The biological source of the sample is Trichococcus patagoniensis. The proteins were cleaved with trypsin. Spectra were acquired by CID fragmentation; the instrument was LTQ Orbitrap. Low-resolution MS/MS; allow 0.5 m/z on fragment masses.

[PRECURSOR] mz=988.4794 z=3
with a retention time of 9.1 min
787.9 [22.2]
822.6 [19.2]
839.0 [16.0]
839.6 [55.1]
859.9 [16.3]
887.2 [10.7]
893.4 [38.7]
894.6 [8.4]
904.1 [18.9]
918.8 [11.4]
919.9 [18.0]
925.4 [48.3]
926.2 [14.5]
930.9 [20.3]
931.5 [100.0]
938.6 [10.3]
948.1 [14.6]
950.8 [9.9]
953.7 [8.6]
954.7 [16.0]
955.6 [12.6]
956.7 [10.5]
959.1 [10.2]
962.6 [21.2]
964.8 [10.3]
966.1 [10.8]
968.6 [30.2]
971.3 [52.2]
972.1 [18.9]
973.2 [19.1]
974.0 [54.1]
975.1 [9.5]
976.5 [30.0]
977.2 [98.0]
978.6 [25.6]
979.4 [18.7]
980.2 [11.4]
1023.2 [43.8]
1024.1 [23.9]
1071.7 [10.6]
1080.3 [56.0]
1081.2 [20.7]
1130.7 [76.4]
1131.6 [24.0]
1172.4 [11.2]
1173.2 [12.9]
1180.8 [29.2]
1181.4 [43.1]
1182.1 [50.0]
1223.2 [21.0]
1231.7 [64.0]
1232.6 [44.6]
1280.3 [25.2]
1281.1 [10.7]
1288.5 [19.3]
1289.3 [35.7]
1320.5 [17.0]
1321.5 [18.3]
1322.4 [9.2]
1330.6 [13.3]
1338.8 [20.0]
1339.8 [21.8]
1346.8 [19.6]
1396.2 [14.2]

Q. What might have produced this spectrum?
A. TANTNTTTNAPAKSNRPSYGQNSGGSNPR [99%]

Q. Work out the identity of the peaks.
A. y22^2 1130.7; y24^2 1231.7; y21^2 1080.3; y16^2 839.6; y20^2 1023.2; y23^2 1181.4; y26^3 893.4; b27^2 1346.8; b16^2 822.6; y13 1320.5; y27^2 1396.2

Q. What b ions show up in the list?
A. b16 and b27.